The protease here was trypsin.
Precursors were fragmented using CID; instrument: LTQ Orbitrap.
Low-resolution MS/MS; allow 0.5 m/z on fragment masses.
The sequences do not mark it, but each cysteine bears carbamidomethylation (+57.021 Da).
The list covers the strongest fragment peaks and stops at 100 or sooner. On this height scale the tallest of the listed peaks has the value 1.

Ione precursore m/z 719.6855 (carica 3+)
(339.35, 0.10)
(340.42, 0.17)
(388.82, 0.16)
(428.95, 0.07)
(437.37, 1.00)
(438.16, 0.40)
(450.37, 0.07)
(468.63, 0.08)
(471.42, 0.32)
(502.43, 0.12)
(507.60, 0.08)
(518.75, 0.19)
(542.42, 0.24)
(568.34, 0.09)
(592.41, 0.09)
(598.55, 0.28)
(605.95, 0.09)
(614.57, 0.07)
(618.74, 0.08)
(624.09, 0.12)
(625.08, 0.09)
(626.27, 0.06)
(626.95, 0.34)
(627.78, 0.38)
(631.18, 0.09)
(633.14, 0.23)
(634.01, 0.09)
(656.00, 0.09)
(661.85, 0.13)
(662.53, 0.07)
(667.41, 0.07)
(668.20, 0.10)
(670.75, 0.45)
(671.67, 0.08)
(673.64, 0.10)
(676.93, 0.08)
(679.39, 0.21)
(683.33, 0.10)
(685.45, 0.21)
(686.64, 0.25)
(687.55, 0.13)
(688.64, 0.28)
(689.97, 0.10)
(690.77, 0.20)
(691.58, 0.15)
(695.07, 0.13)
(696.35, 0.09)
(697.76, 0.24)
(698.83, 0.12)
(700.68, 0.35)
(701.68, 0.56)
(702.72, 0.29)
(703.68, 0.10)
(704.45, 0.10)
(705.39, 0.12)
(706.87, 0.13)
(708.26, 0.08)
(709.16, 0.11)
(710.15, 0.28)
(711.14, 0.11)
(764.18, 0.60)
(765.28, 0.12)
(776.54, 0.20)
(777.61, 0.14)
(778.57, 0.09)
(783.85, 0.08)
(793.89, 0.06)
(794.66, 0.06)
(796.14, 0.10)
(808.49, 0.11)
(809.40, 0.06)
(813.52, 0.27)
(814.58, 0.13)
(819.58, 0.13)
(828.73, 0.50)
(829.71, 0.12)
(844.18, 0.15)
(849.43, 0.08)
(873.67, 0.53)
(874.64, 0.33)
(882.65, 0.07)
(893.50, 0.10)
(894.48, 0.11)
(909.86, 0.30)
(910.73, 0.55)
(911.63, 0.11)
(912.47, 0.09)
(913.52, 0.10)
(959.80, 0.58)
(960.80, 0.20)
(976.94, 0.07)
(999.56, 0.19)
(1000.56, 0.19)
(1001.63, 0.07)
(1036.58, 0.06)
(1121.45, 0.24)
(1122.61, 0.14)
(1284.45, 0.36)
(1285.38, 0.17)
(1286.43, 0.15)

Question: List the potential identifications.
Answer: [-17.0265]-QKVYEFDEVYPPHAPQAR
Match confidence: confident, 99%
Other candidates: n/a

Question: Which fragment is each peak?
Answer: y4 471.42, y5 542.42, y6 679.39, y7 776.54, y8 873.67, y8^2 437.37, y9 1036.58, y10^2 568.34, y11^2 633.14, y12^2 690.77, y13^2 764.18, y14^2 828.73, y16^2 959.80, b3 339.35, b4 502.43, b7 893.50, b10 1284.45, b13^2 808.49, b14^2 844.18, y6-NH3 662.53, y8 M+1 874.64, b10 M+1 1285.38

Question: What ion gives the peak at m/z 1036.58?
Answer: m/z: 1036.58 | Ion: y9 | Description: the last 9 residues (YPPHAPQAR), charge 1+